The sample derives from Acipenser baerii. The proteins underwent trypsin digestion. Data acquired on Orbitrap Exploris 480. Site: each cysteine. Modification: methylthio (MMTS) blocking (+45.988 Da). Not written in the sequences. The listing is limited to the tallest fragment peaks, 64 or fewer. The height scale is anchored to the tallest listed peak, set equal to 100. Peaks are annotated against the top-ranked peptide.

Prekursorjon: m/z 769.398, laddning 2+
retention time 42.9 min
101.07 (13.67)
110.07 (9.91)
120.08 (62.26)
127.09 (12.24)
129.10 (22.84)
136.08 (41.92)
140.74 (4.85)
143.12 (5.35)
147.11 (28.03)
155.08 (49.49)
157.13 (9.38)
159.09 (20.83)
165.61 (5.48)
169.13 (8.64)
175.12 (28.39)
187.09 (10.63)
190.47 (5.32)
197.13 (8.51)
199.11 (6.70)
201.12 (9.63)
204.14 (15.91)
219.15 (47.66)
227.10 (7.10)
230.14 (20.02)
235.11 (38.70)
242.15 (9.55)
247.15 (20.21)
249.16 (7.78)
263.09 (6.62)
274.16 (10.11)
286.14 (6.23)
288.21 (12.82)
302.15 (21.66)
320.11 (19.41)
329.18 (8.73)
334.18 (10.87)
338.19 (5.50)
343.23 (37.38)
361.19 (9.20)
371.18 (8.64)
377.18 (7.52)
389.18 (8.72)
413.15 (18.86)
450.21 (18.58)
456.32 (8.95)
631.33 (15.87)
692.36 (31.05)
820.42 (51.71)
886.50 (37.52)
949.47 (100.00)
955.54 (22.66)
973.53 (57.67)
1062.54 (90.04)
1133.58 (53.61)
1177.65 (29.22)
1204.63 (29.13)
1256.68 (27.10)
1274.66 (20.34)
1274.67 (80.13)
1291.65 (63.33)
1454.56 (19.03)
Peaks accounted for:
949.47 y8
1062.54 y9
1291.65 y12
120.08 F immonium
1133.58 y10
820.42 y7
219.15 a2
235.11 internal-FS
692.36 y6
1204.63 y11
175.12 y1
247.15 b2
101.07 Q immonium
288.21 y2
334.18 b3
377.18 internal-FSAA
Candidate: VFSAALEQSSTELR [very strong, 99%]
Modifications: none; Calculated mass: 1536.7784 Da; Backbone bonds with an ion: 9 of 13; From protein: Sialate O-acetylesterase-like (Siae, A0AAD8CR15); Neutral mass: 1536.781 Da; Order not shown by the fragments: V1-F2, S9-E12